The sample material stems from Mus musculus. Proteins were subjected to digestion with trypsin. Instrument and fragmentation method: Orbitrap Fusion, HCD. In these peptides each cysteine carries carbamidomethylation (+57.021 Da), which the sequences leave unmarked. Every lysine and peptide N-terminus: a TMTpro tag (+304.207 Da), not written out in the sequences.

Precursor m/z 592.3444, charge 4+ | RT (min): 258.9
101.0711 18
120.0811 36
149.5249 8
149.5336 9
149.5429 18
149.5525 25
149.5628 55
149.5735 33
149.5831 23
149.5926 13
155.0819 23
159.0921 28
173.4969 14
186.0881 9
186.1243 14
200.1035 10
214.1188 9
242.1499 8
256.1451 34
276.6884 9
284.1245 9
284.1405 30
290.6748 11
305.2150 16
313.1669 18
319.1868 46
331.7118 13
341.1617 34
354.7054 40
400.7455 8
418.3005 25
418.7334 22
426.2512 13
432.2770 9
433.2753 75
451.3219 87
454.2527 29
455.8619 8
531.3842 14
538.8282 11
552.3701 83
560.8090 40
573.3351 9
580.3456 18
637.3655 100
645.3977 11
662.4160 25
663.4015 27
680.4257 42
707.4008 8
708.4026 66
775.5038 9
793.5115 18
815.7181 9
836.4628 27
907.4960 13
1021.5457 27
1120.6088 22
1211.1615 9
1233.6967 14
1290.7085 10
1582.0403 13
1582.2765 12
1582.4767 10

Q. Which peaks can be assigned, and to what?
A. Q immonium 101.0711 | F immonium 120.0811 | GP internal 155.0819 | W immonium 159.0921 | AN internal 186.0881 | NV-CO internal 186.1243 | AQ internal 200.1035 | NV internal 214.1188 | IQ internal 242.1499 | PW-CO internal 256.1451 | y2++ 276.6884 | PW internal 284.1405 | whole tag 305.2150 | y3-H2O++ 331.7118 | GPW internal 341.1617 | b1 433.2753 | y1 451.3219 | y6++ 538.8282 | y2 552.3701 | b2 580.3456 | b3 637.3655 | y3-H2O 662.4160 | y3-NH3 663.4015 | y3 680.4257 | b4 708.4026 | y4-H2O 775.5038 | y4 793.5115 | b5 836.4628 | b6 907.4960 | b7 1021.5457 | b8 1120.6088 | b9 1233.6967 | b10 1290.7085

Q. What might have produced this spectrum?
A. QFGAQANVIGPWIQTK
Estimated probability: 99%
Other candidates: none in contention